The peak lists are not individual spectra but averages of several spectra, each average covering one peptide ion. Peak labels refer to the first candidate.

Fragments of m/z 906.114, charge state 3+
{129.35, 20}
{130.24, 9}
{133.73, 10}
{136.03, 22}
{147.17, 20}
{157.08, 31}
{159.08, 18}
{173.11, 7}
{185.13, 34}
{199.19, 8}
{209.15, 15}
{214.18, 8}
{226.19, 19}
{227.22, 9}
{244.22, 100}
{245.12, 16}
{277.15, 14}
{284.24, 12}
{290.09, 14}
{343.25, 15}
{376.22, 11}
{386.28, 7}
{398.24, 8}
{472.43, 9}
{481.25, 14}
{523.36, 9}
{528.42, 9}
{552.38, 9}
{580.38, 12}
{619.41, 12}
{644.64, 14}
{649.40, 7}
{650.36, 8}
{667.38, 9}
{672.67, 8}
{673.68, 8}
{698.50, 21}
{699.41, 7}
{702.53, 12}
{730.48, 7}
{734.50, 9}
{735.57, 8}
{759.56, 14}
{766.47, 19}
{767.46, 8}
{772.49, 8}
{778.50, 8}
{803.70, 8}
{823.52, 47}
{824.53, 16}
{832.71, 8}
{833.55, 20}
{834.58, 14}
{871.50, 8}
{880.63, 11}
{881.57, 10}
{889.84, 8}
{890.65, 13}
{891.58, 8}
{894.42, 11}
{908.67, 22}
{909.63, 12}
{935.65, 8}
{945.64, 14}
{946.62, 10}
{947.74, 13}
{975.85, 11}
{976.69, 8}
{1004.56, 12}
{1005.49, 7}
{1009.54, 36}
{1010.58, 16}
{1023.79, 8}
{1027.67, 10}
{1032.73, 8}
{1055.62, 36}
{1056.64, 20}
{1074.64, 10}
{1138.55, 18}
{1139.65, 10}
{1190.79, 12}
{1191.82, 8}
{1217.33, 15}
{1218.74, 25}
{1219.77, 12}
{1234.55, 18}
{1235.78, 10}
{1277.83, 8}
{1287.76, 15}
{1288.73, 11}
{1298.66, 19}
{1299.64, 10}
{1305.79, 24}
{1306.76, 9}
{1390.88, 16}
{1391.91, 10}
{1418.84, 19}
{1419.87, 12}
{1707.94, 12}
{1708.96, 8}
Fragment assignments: y2 = 244.22; y7 = 823.52; y8 = 1009.54; b10 = 1055.62; b2 = 185.13; a2 = 157.08; b11 = 1218.74; b12 = 1305.79; b9 = 908.67; imm Y = 136.03; b7 = 698.50; b10 M+1 = 1056.64; y1 = 147.17; y2-H2O = 226.19; y10 = 1298.66; y6 = 766.47; b13 = 1418.84; imm W = 159.08; y9 = 1138.55; y8 M+1 = 1010.58; y7 M+1 = 824.53; b12-H2O = 1287.76; y3 = 343.25; y20(2+) = 1217.33; b12-H2O(2+) = 644.64; b9-H2O = 890.65; b16(2+) = 947.74; b3 = 284.24; y5 = 619.41; b15 = 1707.94; b13 M+1 = 1419.87; b9 M+1 = 909.63; b11 M+1 = 1219.77; b12-H2O M+1 = 1288.73; a9 = 880.63; y9 M+1 = 1139.65; y10 M+1 = 1299.64; a10 = 1027.67; b12 M+1 = 1306.76; y4 = 472.43; b10(2+) = 528.42; y6 M+1 = 767.46; b15 M+1 = 1708.96; b8-NH3 = 778.50; b7 M+1 = 699.41
Possible peptides:
1) ALVNSGRPIFYSLC[Carbamidomethyl]EWGFM[Oxidation]EVPK [near certain]
Mods: carbamidomethylation on C14 and oxidation on M19; Elemental formula: C125H186N30O34S2; Calculated mass: 2715.3189 Da; Share of listed intensity explained: 60%; Order not fixed by the main ion series: A1-L2, N4-R7, P8-I9

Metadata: Taxon: Zea mays. Acquired with HCD fragmentation. Fragment masses are of low resolution, good to about 0.5 m/z.